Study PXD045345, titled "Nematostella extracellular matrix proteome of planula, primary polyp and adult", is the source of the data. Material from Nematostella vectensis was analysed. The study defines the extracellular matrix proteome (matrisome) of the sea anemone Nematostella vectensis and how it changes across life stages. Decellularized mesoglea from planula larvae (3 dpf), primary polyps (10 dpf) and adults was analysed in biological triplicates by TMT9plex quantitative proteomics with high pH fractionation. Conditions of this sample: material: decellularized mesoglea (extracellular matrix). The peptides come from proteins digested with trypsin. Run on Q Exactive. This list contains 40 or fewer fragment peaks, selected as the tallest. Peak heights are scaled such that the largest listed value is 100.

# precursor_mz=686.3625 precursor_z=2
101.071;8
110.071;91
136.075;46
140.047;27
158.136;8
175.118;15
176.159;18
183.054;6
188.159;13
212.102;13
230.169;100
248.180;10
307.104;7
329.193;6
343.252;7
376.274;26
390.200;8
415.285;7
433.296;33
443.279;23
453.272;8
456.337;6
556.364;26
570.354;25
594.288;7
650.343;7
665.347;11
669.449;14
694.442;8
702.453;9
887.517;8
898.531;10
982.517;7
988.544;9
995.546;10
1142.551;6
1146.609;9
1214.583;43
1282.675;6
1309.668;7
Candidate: (+229.16)-C(+57.02)GFIC(+57.02)EK(+229.16)
Confidence in the match: probable, 90%
PTMs: a TMT 6/10/11-plex tag on the N-terminus, carbamidomethylation on C1, carbamidomethylation on C5 and a TMT 6/10/11-plex tag on K7
Formula: C54[13C]8H100N12[15N]2O16S2
Calculated mass: 1370.7092 Da
Mass error: +0.9 ppm
Intensity explained: 22%
Bonds covered: 4 of 6
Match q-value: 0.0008
Observed mass: 1370.710 Da
Stretches of unproven order: G2-F3, C5-E6
Peak labels: 230.169: tag ion, 376.274: y1, 390.200: b1, 594.288: b3, 665.347: y3, 982.517: y6